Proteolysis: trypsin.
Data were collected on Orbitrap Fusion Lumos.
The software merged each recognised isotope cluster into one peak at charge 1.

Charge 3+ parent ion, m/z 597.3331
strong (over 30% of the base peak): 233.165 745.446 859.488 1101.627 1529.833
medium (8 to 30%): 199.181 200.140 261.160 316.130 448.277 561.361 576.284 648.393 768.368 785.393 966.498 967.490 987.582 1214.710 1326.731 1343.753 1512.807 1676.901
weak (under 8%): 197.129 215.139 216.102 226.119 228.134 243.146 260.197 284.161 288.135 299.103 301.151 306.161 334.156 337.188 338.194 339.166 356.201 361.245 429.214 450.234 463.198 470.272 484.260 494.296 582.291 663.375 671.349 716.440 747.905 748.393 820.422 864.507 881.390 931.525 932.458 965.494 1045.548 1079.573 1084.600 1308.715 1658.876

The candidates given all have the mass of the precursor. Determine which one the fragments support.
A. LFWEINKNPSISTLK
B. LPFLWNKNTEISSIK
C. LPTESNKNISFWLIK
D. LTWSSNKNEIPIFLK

A
The b and y ions that match come to 17 for A, 2 for B, 2 for C and 3 for D.

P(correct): 0.99
Peaks accounted for: 260.197 y2 +LK, 361.245 y3 +T, 448.277 y4 +S, 561.361 y5 +I, 648.393 y6 +S, 745.446 y7 +P, 859.488 y8 +N, 987.582 y9 +K, 494.296 y9^2, 1101.627 y10 +N, 1214.710 y11 +I, 1343.753 y12 +E, 1529.833 y13 +W, 1676.901 y14 +F, 261.160 b2 +LF, 576.284 b4 +WE, 1045.548 b8, 1084.600 y10-NH3, 1326.731 y12-NH3, 663.375 y12-H2O^2, 671.349 b5-H2O, 785.393 b6-H2O, 233.165 a2, 197.129 int TL-H2O, 200.140 int IN-CO, 215.139 int TL, 228.134 int IN, 243.146 int NK, 288.135 int WE-CO, 306.161 int FW-CO, 316.130 int WE, 334.156 int FW, 429.214 int WEI, 463.198 int FWE, 470.272 int INKN